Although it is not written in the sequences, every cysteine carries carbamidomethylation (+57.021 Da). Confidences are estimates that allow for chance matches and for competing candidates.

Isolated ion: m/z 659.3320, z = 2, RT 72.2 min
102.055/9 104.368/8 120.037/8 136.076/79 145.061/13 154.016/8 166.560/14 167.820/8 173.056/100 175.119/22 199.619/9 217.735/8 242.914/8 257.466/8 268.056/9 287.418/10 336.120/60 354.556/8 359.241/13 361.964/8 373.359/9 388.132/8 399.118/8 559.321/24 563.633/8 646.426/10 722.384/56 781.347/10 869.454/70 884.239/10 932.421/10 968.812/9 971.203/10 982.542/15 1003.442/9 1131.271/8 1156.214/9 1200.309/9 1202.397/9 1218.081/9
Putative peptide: (carb)-EYLFYAEALR
Confidence in the match: very strong
Theoretical neutral mass: 1316.6401 Da; Precursor mass error: +7.1 ppm; Protein: Sorting nexin-4 (SNX4, O95219); Location: 306-315; Observed mass: 1316.649 Da
Annotation:
102.055 immonium E
136.076 immonium Y
145.061 a1
173.056 b1
175.119 y1
336.120 b2
359.241 y3
559.321 y5
722.384 y6
869.454 y7
982.542 y8

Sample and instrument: Sampled organism(s): Homo sapiens. Sample details: clinical group: histologically normal; time: adult; material: kidney; extract: basic reversed-phase peptide fractionation; method: basic reversed-phase fractionation, LTQ Orbitrap Velos; fraction: 21. Protein cleavage by trypsin. Tandem mass spectra were obtained by HCD.